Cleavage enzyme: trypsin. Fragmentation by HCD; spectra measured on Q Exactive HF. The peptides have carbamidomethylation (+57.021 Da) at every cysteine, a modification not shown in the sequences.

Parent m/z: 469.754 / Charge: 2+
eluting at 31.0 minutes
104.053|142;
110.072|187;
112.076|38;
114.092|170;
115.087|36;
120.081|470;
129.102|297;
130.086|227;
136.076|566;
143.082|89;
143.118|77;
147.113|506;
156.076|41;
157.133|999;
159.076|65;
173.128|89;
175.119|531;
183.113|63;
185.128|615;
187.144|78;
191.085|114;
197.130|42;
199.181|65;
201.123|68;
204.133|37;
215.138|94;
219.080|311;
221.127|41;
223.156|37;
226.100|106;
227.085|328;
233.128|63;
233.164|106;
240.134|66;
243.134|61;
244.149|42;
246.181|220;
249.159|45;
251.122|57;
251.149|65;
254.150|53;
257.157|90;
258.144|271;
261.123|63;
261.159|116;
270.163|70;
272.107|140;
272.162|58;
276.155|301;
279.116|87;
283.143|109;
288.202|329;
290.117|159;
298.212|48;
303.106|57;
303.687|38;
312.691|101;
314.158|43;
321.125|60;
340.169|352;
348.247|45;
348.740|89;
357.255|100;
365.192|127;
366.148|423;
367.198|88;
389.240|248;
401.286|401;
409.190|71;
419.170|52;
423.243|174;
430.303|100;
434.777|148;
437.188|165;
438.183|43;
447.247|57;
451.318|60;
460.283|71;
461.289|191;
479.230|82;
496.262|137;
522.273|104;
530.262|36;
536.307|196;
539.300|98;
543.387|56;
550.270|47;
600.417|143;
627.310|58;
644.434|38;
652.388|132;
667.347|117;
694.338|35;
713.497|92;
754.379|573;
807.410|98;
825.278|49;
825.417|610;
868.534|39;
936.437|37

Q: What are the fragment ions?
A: 147.11 is y1+ +K; 276.16 is y2+ +E; 389.24 is y3+ +I; 536.31 is y4+ +F; 667.35 is y5+ +M; 754.38 is y6+ +S; 825.42 is y7+ +A; 185.13 is b2+ +IA; 272.16 is b3+ +S; 550.27 is b5+ +MF; 129.10 is y1-H2O+; 130.09 is y1-NH3+; 258.14 is y2-H2O+; 807.41 is y7-H2O+; 254.15 is b3-H2O+; 157.13 is a2+; 522.27 is a5+; 272.11 is int(ASM-H2O); 290.12 is int(ASM); 366.15 is int(SMF); 437.19 is int(ASMF); 479.23 is int(SMFI); 104.05 is imm(M); 120.08 is imm(F)

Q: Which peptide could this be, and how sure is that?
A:
1. IASMFIEK (99%)
Likely also present: VQHITDATLAIVK (3+), giving 246.18 is y2+; 365.19 is b3+; 430.30 is y4+; 543.39 is y5+; 644.43 is y6+